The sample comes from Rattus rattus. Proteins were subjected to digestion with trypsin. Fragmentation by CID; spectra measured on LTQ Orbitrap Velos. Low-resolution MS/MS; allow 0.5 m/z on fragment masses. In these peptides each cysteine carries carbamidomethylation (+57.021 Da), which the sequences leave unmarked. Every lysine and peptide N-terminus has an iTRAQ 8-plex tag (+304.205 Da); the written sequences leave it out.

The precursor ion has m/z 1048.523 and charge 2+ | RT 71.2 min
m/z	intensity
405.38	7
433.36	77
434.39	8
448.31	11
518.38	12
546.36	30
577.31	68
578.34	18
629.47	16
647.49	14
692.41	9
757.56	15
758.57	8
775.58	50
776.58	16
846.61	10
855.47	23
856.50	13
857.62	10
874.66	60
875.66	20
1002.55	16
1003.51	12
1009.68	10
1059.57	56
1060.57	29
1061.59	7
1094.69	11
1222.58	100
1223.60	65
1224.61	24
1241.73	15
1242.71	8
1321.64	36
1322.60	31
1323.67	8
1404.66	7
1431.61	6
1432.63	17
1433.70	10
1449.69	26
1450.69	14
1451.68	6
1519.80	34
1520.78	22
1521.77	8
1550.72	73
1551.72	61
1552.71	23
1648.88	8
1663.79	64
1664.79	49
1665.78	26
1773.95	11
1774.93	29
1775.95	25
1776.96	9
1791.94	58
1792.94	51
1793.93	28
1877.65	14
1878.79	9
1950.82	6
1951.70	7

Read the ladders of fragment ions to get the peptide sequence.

The precursor at m/z 1048.523, charge 2+, has a neutral mass of 2095.031 Da.

The y ladder begins at 19.018 (water plus a proton) and is read from the C-terminus:
y(n) 448.31: +429.29 = an unresolved gap
y(n) 577.31: +129.00 = E
y(n) 692.41: +115.10 = D
y(n) 855.47: +163.06 = Y
y(n) 1002.55: +147.08 = F
y(n) 1059.57: +57.02 = G
y(n) 1222.58: +163.01 = Y
y(n) 1321.64: +99.06 = V
y(n) 1449.69: +128.05 = Q
y(n) 1550.72: +101.03 = T
y(n) 1663.79: +113.07 = L/I
Subtracting the last y ion from MH+: 432.25 = Q with the terminal +304.21

Stepping through the b ions from the N-terminus, beginning from a proton (1.007):
b1 433.36: +432.35 = Q with the terminal +304.21
b2 546.36: +113.00 = L/I
b3 647.49: +101.13 = T
b4 775.58: +128.09 = Q
b5 874.66: +99.08 = V
b7 1094.69: +220.03 = a gap that could be G + Y
b8 1241.73: +147.04 = F
b9 1404.66: +162.93 = Y
b10 1519.80: +115.14 = D
b11 1648.88: +129.08 = E
From the final b ion to the full peptide (MH+, water subtracted): 429.15 = an unresolved gap

These steps get as far as QLTQVYGFYDE[429.29], leaving the gaps open. Each L may be isoleucine.

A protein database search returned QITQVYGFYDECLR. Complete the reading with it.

429.29 = C(cam)LR (calculated 429.216)
Its calculated mass is 2095.035 Da, and the precursor gives 2095.031.

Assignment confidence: 99%
Fragment assignments:
- a1, 405.38
- b1, 433.36
- b1+i, 434.39
- y3, 448.31
- a2, 518.38
- b2, 546.36
- y4, 577.31
- y4+i, 578.34
- b3-18, 629.47
- b3, 647.49
- y5, 692.41
- b4-18, 757.56
- b4, 775.58
- b4+i, 776.58
- a5, 846.61
- y6, 855.47
- b5, 874.66
- b5+i, 875.66
- y7, 1002.55
- y7+i, 1003.51
- a6, 1009.68
- y8, 1059.57
- y8+i, 1060.57
- b7, 1094.69
- y9, 1222.58
- y9+i, 1223.60
- b8, 1241.73
- b8+i, 1242.71
- y10, 1321.64
- y10+i, 1322.60
- b9, 1404.66
- y11-18, 1431.61
- y11-17, 1432.63
- y11-17+i, 1433.70
- y11, 1449.69
- y11+i, 1450.69
- b10, 1519.80
- b10+i, 1520.78
- y12, 1550.72
- y12+i, 1551.72
- b11, 1648.88
- y13, 1663.79
- y13+i, 1664.79